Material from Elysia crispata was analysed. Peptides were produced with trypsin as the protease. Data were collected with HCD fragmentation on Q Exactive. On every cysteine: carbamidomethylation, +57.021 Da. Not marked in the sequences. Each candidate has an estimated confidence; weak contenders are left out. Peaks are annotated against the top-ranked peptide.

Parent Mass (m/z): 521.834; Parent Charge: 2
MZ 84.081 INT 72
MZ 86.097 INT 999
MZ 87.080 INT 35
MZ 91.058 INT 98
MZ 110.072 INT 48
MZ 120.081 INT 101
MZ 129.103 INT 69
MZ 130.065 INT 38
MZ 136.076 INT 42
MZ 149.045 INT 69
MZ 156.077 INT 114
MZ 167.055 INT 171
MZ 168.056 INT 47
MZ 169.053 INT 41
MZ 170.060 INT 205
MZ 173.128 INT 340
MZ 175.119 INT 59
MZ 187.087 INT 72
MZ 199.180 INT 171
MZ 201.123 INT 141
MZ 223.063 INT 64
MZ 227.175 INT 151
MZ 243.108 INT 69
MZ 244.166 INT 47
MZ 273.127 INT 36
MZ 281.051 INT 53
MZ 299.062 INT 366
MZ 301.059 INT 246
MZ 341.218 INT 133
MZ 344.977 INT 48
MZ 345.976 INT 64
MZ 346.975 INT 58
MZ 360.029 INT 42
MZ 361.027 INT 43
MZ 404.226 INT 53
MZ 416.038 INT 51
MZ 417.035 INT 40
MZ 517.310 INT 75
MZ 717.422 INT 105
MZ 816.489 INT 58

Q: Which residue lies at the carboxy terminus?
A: Arginine, symbol R.

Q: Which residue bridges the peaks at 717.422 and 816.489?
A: The gap comes to 99.067. The residue that fits is valine (V), residue mass 99.068.

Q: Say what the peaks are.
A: y1 +R 175.119, y4 +TAG 404.226, y5 +L 517.310, y7 +SL 717.422, y8 +V 816.489, b2 +LL 227.175, a2 199.180, imm. L/I 86.097

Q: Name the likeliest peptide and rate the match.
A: LLVSLLTAGR (firm, 99%)

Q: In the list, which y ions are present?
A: y1, y4, y5, y7 and y8.

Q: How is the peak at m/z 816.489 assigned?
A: m/z: 816.489 | Ion: y8 | Description: the last 8 residues (VSLLTAGR), charge 1+

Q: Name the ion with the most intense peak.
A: Ion: imm. L/I. m/z: 86.097. Corresponds to the immonium ion of leucine or isoleucine.